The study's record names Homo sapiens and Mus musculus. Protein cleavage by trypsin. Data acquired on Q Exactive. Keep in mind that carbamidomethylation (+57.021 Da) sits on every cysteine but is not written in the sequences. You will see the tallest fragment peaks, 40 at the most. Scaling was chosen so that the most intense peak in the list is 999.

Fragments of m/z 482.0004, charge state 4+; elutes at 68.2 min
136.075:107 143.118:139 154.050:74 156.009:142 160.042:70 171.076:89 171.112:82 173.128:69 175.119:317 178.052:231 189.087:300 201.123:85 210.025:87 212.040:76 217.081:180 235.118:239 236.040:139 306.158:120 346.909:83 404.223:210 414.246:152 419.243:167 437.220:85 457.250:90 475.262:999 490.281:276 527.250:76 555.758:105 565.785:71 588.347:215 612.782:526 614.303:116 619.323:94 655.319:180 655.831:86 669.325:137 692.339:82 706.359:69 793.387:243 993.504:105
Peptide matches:
#1 KMEGHYVHAGNIIATQR 90%
Molecular formula: C83H133N27O24S | Precursor error: -0.7 ppm | Intensity explained: 41% | Backbone bonds with an ion: 7 of 16 | Observed mass: 1923.972 Da
Fragment matches:
immonium Y: 136.075
y1+: 175.119
y3+: 404.223
y4-H2O+: 457.250
y4+: 475.262
b9++: 527.250
b10++: 555.758
y5+: 588.347
b11++: 612.782
b12++: 669.325